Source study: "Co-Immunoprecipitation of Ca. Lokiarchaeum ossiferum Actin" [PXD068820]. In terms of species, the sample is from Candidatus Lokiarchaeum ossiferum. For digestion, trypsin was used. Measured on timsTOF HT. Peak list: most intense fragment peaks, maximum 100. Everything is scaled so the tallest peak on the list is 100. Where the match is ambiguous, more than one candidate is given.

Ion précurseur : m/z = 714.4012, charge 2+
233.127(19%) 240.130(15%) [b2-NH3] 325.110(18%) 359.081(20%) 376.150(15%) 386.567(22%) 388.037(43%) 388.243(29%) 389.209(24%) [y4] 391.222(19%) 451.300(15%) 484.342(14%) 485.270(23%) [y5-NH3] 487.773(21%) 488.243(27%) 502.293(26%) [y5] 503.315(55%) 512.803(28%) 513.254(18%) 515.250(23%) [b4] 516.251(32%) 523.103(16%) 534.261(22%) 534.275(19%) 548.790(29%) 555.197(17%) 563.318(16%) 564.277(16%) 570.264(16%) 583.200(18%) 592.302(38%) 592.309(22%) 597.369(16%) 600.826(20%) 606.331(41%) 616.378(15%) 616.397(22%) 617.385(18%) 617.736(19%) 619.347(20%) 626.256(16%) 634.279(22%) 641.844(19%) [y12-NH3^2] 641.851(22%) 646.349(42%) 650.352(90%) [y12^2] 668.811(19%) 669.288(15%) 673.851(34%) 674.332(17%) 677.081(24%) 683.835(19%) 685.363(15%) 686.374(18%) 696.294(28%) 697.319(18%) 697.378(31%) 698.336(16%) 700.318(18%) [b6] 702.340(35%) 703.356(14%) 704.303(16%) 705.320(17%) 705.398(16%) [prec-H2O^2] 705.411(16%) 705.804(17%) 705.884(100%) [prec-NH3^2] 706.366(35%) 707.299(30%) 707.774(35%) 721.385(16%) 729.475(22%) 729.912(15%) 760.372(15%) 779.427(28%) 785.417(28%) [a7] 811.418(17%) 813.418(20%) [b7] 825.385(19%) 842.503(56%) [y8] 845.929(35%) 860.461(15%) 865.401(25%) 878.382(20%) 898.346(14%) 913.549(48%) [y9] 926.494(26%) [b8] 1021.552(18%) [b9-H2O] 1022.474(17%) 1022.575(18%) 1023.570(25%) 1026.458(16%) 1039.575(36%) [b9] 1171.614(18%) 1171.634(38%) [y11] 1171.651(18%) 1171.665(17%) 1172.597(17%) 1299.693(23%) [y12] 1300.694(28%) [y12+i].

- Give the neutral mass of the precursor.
  Applying (m/z − 1.00728) × 2 yields 1426.788 Da.

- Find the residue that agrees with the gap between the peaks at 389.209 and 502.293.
  The separation is 113.084, consistent with leucine or isoleucine (L/I) at residue mass 113.084.

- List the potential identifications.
  KQEEANLIINGAK
Confidence in the match: 99%